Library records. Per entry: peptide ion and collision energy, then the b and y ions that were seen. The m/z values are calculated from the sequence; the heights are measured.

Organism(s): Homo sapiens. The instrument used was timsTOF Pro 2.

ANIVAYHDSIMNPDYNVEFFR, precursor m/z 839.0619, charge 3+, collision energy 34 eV
299.1714 289 b3
322.1874 385 y2
349.1870 505 y5^2
398.2398 518 b4
442.7167 626 b8^2
469.2558 132 y3
542.7747 361 b10^2
593.7800 734 y9^2
598.2984 301 y4
608.2950 987 b11^2
665.3165 614 b12^2
697.3668 120 y5
713.8428 770 b13^2
769.3992 325 b7
811.4097 132 y6
884.4261 144 b8
959.4436 445 b17^2
971.4581 361 b9
974.4730 120 y7
1059.4729 289 y17^2
1084.5422 421 b10
1089.5000 277 y8
1109.0071 999 y18^2
1165.5492 879 y19^2
1186.5527 277 y9
1215.5826 541 b11
1300.5957 253 y10
1329.6256 132 b12
1431.6361 156 y11

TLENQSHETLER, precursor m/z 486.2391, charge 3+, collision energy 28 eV
436.2170 403 y7^2
500.2463 192 y8^2
518.2933 941 y4
557.2678 230 y9^2
621.7891 999 y10^2
647.3359 384 y5
678.3311 788 y11^2
784.3948 480 y6
871.4268 788 y7
999.4854 672 y8

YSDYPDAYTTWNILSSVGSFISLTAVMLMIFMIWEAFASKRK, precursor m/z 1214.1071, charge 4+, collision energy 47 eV
366.1296 289 b3
529.1929 400 b4
626.2457 222 b5
807.4835 433 y7
812.3098 699 b7
936.0071 666 y15^2
975.3730 255 b8
1001.5274 999 y16^2
1076.4208 244 b9
1086.5802 488 y18^2
1122.6055 311 y9
1137.1040 111 y19^2
1177.4684 289 b10
1193.6460 278 y20^2
1235.6896 333 y10
1237.1620 566 y21^2
1293.7041 111 y22^2
1367.2383 233 y23^2
1410.7543 111 y24^2
1439.2650 111 y25^2
1477.5907 111 b12
1532.3153 122 y27^2
1575.8313 455 y28^2
1590.6747 488 b13
1632.3733 289 y29^2

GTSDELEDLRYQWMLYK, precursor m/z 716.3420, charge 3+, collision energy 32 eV
310.1761 773 y2
423.2602 134 y3
434.7229 216 y6^2
490.1780 515 b5
554.3007 360 y4
594.3051 999 y8^2
603.2620 299 b6
650.8472 773 y9^2
704.3230 803 b12^2
708.3607 824 y10^2
732.3046 340 b7
740.3800 443 y5
772.8820 608 y11^2
829.4240 227 y12^2
847.3316 659 b8
862.8829 896 b14^2
868.4386 371 y6
893.9453 752 y13^2
951.4587 402 y14^2
994.9747 608 y15^2
1031.5020 443 y7
1300.6871 268 y9

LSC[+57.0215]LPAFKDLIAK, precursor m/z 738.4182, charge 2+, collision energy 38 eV
218.1499 160 y2
331.2340 192 y3
361.1540 599 b3
444.3181 496 y4
474.2381 264 b4
559.3450 599 y5
687.4399 344 y6
789.3964 200 b7
834.5084 184 y7
905.5455 456 y8
1002.5983 999 y9
1032.5183 280 b9
1115.6823 200 y10
1145.6023 416 b10
1258.6864 424 b11
1329.7235 88 b12
1362.7450 96 y12

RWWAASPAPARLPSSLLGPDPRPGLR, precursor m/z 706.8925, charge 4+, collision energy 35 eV
343.1877 287 b2
348.2192 999 y6^2
442.2773 86 y4
539.3118 195 y10^2
600.3041 79 b4
625.8307 157 b11^2
671.3412 96 b5
695.4311 144 y6
731.4122 48 y14^2
774.4152 41 b14^2
787.9543 41 y15^2
926.4631 48 b8
931.0152 34 b17^2
959.5259 92 b18^2
1065.5658 366 b20^2

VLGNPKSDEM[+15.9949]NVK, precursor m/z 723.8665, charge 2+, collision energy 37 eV
213.1598 878 b2
246.1812 404 y2
270.1812 434 b3
360.2242 666 y3
384.2242 999 b4
481.2769 383 b5
507.2596 101 y4
609.3719 605 b6
636.3021 343 y5
696.4039 212 b7
751.3291 282 y6
811.4308 111 b8
838.3611 363 y7
966.4561 434 y8
1063.5088 616 y9
1234.5732 232 y11
1300.6201 121 b12